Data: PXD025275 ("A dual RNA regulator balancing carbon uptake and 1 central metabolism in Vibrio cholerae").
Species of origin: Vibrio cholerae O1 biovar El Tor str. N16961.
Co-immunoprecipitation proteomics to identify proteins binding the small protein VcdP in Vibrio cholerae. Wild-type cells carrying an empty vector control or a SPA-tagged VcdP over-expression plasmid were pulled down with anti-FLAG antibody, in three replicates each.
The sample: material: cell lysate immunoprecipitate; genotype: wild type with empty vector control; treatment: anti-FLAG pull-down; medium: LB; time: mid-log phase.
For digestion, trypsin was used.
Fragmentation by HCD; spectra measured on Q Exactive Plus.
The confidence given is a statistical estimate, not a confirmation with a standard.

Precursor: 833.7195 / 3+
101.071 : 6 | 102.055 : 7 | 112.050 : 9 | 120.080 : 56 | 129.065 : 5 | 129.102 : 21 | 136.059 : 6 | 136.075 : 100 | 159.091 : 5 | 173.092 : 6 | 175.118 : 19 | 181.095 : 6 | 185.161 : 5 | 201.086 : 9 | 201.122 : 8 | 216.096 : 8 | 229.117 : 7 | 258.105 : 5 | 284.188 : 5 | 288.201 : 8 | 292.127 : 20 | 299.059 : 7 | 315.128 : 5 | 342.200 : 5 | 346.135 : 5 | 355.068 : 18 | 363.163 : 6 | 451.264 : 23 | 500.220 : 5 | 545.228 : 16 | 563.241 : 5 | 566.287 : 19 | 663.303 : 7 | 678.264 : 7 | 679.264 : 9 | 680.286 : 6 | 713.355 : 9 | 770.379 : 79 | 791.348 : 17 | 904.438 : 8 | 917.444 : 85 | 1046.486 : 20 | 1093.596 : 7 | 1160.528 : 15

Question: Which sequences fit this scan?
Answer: EAYQADILYGTNNEFGFDYLR
Certainty: 99%
Close rivals: none found

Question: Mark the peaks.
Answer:
175.12  y1
288.20  y2
451.26  y3
566.29  y4
713.36  y5
770.38  y6
917.44  y7
1046.49  y8
1160.53  y9
201.09  b2
563.24  b5
678.26  b6
791.35  b7
904.44  b8
346.14  b3-H2O
545.23  b5-H2O
102.06  a1
173.09  a2
201.12  internal DI-CO
216.10  internal TN
229.12  internal DI
292.13  internal YQ
315.13  internal QAD
342.20  internal DIL
363.16  internal AYQ
101.07  imm(Q)
120.08  imm(F)
136.08  imm(Y)

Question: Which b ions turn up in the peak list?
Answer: b2, b5, b6, b7 and b8.

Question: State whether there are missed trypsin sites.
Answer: There are none.

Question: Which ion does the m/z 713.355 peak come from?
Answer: The peak at m/z 713.355 comes from y5, that is, the last 5 residues (FDYLR), charge 1+.

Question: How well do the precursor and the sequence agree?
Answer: m/z (calc) = 833.7203; error = -0.9 ppm.